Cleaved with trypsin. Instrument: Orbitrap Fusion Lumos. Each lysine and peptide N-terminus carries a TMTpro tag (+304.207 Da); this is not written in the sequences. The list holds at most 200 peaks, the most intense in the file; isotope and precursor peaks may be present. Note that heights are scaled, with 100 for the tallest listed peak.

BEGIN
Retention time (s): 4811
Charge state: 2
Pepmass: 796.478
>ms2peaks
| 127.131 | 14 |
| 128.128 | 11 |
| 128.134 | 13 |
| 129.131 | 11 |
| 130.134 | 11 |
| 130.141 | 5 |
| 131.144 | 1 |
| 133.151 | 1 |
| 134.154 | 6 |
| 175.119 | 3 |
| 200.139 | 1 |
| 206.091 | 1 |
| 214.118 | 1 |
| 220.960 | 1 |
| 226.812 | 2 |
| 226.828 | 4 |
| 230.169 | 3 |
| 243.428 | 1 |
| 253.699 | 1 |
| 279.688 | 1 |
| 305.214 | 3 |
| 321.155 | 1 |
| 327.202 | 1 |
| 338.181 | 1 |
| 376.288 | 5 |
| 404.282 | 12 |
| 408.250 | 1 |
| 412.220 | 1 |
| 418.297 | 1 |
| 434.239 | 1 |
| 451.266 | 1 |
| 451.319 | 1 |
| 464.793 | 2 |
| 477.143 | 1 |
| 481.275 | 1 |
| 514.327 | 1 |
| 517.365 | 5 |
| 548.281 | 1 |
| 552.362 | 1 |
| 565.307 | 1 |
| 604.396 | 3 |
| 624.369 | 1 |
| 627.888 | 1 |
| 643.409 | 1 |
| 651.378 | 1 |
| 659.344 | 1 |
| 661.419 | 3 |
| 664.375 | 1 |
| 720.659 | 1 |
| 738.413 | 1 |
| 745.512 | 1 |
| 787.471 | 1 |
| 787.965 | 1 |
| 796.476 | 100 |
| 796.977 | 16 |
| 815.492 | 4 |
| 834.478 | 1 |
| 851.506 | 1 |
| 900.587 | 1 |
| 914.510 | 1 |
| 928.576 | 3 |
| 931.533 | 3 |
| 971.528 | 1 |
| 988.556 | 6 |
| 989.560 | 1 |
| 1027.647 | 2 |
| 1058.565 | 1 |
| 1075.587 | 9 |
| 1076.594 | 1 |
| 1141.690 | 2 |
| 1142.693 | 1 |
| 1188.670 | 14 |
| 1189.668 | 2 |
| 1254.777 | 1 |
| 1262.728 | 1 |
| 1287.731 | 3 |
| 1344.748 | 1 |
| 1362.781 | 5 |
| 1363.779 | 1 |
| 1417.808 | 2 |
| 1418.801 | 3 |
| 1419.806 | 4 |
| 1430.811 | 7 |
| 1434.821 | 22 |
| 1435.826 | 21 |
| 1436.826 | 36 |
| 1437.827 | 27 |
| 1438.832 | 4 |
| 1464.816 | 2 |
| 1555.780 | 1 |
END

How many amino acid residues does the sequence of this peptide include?
It has 12 residues.

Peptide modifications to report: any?
No modifications to list.

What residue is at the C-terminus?
Arginine, written R.

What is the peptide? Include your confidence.
#1 VLSGPGLVNLYR (confidence 99%)

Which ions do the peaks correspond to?
175.119  y1
338.181  y2
451.266  y3
565.307  y4
664.375  y5
834.478  y7
931.533  y8
988.556  y9
1075.587  y10
1188.670  y11
404.282  b1
517.365  b2
604.396  b3
661.419  b4
815.492  b6
928.576  b7
1027.647  b8
1141.690  b9
1254.777  b10
321.155  y2-NH3
434.239  y3-NH3
548.281  y4-NH3
914.510  y8-NH3
971.528  y9-NH3
1058.565  y10-NH3
643.409  b4-H2O
376.288  a1
900.587  a7
787.471  p-H2O(2+)
796.476  p(2+)
214.118  internal VN
327.202  internal LVN
481.275  internal PGLVN
305.214  whole tag
127.131  reporter
128.128  reporter
128.134  reporter
129.131  reporter
130.134  reporter
130.141  reporter
131.144  reporter
133.151  reporter
134.154  reporter
796.977  p(2+) M+1
989.560  y9 M+1
1076.594  y10 M+1
1142.693  b9 M+1
1189.668  y11 M+1

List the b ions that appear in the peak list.
b1, b2, b3, b4, b6, b7, b8, b9 and b10.

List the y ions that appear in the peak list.
y1, y2, y3, y4, y5, y7, y8, y9, y10 and y11.

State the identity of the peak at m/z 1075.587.
Peak at m/z 1075.587, assigned y10: the last 10 residues (SGPGLVNLYR), charge 1+.